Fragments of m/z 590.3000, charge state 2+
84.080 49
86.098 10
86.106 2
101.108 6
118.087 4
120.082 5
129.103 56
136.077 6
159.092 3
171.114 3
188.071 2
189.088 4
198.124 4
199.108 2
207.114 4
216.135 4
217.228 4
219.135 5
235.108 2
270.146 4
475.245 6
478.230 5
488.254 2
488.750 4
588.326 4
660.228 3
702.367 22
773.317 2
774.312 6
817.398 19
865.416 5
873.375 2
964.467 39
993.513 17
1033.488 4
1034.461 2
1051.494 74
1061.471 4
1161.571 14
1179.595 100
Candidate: KSFDNIRNW (0.99)
Molecular formula: C53H78N16O15
Explained intensity: 71%
Backbone bonds with an ion: 7 of 8
Protein: Ras-related protein Rab-8A (RAB8A, P61006)
Precursor neutral mass: 1178.585 Da
Order not fixed by the main ion series: R7-N8
Fragment ions: prec 1179.595, y(8) 1051.494, imm. K-NH3 84.080, y(7) 964.467, y(5) 702.367, y(6) 817.398, imm. L/I 86.098, a(1) 101.108, y(3) 475.245, b(4) 478.230, imm. F 120.082, int(SF-CO) 207.114, b(2)-H2O 198.124, b(2) 216.135, y(4) 588.326, y(8)-H2O 1033.488, imm. W 159.092, b(2)-NH3 199.108, y(8)-NH3 1034.461, int(SF) 235.108, b(8)^2+ 488.254

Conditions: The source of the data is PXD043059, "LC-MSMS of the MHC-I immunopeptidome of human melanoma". The sample is from Homo sapiens. Digestion enzyme: none used. The measurements were made on orbitrap.